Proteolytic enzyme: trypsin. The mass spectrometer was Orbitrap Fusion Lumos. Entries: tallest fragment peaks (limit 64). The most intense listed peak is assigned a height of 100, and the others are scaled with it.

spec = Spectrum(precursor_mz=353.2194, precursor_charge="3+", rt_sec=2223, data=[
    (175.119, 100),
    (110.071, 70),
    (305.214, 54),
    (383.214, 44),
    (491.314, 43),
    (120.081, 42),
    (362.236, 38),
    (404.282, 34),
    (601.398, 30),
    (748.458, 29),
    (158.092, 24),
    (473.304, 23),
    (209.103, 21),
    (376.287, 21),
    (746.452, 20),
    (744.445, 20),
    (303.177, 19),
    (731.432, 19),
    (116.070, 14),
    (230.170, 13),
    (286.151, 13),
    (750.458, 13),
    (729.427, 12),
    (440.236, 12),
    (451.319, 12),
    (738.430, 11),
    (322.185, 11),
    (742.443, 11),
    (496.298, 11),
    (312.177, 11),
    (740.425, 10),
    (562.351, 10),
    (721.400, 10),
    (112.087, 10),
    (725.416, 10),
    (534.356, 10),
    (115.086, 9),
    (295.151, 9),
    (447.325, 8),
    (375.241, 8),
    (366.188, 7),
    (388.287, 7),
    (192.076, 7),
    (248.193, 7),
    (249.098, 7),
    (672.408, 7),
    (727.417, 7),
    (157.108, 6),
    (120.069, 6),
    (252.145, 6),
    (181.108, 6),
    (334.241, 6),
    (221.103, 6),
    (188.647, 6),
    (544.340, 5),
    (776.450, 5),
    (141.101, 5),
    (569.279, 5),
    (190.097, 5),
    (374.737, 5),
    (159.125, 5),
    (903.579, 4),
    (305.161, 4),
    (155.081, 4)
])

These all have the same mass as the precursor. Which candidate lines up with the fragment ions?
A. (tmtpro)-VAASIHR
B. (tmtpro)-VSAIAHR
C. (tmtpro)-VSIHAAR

Answer: B
Count of matched b and y ions: 3 for A, 7 for B and 3 for C.

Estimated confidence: 99%
Fragment matches: 110.071 [immonium H], 112.087 [immonium R-NH3], 157.108 [y1-H2O+], 158.092 [y1-NH3+], 175.119 [y1+], 181.108 [int AH-CO], 209.103 [int AH], 295.151 [y2-NH3+], 305.214 [whole tag], 312.177 [y2+], 322.185 [int IAH], 366.188 [y3-NH3+], 376.287 [a1+], 383.214 [y3+], 404.282 [b1+], 473.304 [b2-H2O+], 491.314 [b2+], 496.298 [y4+], 534.356 [a3+], 544.340 [b3-H2O+], 562.351 [b3+]